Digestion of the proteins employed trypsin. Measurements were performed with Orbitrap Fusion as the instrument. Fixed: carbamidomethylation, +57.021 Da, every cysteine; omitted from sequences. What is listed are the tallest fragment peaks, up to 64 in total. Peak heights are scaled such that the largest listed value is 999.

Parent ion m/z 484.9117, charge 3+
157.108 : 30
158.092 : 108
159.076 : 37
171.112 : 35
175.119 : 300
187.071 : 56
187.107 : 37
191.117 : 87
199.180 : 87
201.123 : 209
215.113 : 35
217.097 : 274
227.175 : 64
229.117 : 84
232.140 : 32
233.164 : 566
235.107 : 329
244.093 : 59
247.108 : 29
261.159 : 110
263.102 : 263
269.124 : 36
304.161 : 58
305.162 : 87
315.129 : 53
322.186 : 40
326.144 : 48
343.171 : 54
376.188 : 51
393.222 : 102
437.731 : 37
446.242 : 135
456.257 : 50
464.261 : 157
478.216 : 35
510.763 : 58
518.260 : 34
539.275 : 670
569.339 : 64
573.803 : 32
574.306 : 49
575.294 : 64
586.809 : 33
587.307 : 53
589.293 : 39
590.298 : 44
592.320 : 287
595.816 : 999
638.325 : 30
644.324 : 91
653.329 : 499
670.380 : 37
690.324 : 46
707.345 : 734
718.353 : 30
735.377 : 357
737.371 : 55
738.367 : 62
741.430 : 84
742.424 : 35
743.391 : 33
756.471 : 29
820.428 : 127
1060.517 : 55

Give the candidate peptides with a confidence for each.
FDLGERPGTTFGR (99%)

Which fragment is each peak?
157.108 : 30 y_1-H2O
158.092 : 108 y_1-NH3
159.076 : 37 GT internal
171.112 : 35 LG internal
175.119 : 300 y_1
187.071 : 56 GE internal
187.107 : 37 ?
191.117 : 87 ?
199.180 : 87 ?
201.123 : 209 DL-CO internal
215.113 : 35 y_2-NH3
217.097 : 274 ?
227.175 : 64 ?
229.117 : 84 DL internal
232.140 : 32 y_2
233.164 : 566 ?
235.107 : 329 a_2
244.093 : 59 ?
247.108 : 29 ?
261.159 : 110 ?
263.102 : 263 b_2
269.124 : 36 ?
304.161 : 58 ?
305.162 : 87 ?
315.129 : 53 ?
322.186 : 40 ?
326.144 : 48 ?
343.171 : 54 GER internal
376.188 : 51 b_3
393.222 : 102 ?
437.731 : 37 y_8-NH3++
446.242 : 135 y_8++
456.257 : 50 LGER internal
464.261 : 157 ?
478.216 : 35 ?
510.763 : 58 y_9++
518.260 : 34 ?
539.275 : 670 y_10++
569.339 : 64 ?
573.803 : 32 ?
574.306 : 49 ?
575.294 : 64 ?
586.809 : 33 y_11-H2O++
587.307 : 53 y_11-NH3++
589.293 : 39 ?
590.298 : 44 ?
592.320 : 287 ?
595.816 : 999 y_11++
638.325 : 30 y_6
644.324 : 91 y_12-H2O++
653.329 : 499 y_12++
670.380 : 37 ?
690.324 : 46 ?
707.345 : 734 ?
718.353 : 30 b_6
735.377 : 357 y_7
737.371 : 55 ?
738.367 : 62 ?
741.430 : 84 ?
742.424 : 35 ?
743.391 : 33 ?
756.471 : 29 ?
820.428 : 127 ?
1060.517 : 55 y_10-NH3
Probable second peptide in the scan: FLDQAAFR/2 at m/z 484.25, with b_2 = 261.159 | y_2 = 322.186 | y_3 = 393.222 | y_4 = 464.261 | y_5 = 592.320 | y_6 = 707.345 | y_7 = 820.428